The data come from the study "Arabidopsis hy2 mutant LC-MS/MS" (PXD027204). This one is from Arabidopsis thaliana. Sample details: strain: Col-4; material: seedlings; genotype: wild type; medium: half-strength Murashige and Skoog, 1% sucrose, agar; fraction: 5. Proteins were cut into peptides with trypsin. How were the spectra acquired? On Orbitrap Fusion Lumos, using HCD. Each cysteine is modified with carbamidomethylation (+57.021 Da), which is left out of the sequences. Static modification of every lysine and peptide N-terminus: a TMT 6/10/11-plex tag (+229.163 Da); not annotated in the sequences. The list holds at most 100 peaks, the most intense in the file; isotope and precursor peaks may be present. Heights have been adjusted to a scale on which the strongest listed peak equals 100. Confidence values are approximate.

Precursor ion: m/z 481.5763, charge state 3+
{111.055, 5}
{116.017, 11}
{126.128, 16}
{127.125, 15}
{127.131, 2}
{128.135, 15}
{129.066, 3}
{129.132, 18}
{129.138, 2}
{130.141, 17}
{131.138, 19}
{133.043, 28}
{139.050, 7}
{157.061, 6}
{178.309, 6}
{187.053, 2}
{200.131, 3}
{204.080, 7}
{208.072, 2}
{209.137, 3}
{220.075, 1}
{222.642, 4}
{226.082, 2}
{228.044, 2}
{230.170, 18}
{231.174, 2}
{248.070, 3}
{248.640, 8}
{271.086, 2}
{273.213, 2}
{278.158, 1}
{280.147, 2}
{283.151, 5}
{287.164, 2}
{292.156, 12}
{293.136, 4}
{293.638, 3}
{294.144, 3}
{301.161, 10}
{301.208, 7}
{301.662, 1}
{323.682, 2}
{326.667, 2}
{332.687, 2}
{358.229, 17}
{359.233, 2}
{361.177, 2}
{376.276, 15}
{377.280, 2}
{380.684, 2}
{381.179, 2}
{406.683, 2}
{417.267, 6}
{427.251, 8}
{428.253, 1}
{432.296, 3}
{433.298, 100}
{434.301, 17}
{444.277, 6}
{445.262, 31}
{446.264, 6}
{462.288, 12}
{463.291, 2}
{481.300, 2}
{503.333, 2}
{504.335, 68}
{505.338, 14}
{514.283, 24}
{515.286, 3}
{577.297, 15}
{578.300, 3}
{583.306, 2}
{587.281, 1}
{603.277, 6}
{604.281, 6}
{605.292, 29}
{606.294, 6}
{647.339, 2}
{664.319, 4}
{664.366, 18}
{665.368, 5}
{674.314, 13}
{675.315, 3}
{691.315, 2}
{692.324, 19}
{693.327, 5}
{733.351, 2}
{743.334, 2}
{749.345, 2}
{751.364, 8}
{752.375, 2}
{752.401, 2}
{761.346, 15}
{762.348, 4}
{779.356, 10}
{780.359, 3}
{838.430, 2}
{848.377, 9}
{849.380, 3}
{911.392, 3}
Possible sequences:
* AGSCSSCAGK [99%]
PTMs: only the fixed ones
Elemental formula: C51[13C]8H101N15[15N]2O20S2
Monoisotopic mass: 1441.7059 Da
Bond coverage: 9 of 9
Precursor neutral mass: 1441.707 Da
Fragment assignments:
  126.13 tag reporter
  127.13 tag reporter
  127.13 tag reporter
  128.14 tag reporter
  129.07 internal-AG
  129.13 tag reporter
  129.14 tag reporter
  130.14 tag reporter
  131.14 tag reporter
  133.04 imm. C(cam)
  220.08 internal-SC-28
  230.17 cleaved tag
  231.17 cleaved tag iso1
  248.07 internal-SC
  273.21 a1
  301.21 b1
  332.69 y4^2
  358.23 b2
  359.23 b2 iso1
  376.28 y1
  377.28 y1 iso1
  417.27 a3
  427.25 b3-18
  428.25 b3-18 iso1
  433.30 y2
  434.30 y2 iso1
  445.26 b3
  446.26 b3 iso1
  504.34 y3
  505.34 y3 iso1
  577.30 a4
  578.30 a4 iso1
  587.28 b4-18
  605.29 b4
  606.29 b4 iso1
  647.34 y4-17
  664.37 y4
  665.37 y4 iso1
  674.31 b5-18
  675.32 b5-18 iso1
  692.32 b5
  693.33 b5 iso1
  751.36 a6
  761.35 b6-18
  762.35 b6-18 iso1
  779.36 b6
  780.36 b6 iso1
  838.43 y6